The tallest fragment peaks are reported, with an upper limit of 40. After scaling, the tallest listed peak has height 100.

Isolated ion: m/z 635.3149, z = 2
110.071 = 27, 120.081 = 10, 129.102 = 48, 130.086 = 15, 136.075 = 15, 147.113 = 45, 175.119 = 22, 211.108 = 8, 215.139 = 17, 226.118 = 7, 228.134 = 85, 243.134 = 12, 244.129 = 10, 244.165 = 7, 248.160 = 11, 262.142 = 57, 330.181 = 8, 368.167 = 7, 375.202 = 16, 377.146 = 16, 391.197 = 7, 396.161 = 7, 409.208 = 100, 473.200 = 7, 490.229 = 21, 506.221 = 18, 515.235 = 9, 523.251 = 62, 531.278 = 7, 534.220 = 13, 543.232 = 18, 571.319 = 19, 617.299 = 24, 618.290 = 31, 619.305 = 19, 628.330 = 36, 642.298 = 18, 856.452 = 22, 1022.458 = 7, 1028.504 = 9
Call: SGGGHFVPPGETK (0.99)
Modified residues: none; Theoretical neutral mass: 1268.6149 Da; Source protein: 182 kDa tankyrase-1-binding protein (Tnks1bp1, P58871); Position in protein: 1136-1148; Taxon: Mus musculus; Residues the ladder does not order: S1-H5, P9-E11
Marked peaks:
129.102,y1-H2O
147.113,y1
628.330,y6
110.071,immonium H
856.452,y8-H2O
642.298,b7
543.232,b6
130.086,y1-NH3
248.160,y2
120.081,immonium F
515.235,a6
368.167,a5
396.161,b5
1022.458,b11
531.278,y5

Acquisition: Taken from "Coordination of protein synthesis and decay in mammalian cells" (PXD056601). This one is from Mus musculus. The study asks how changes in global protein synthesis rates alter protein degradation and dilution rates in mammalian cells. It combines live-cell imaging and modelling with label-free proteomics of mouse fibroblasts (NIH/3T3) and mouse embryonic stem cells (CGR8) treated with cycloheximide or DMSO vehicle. Cleavage enzyme: trypsin. Spectra were acquired by HCD fragmentation; the instrument was Orbitrap Exploris 480.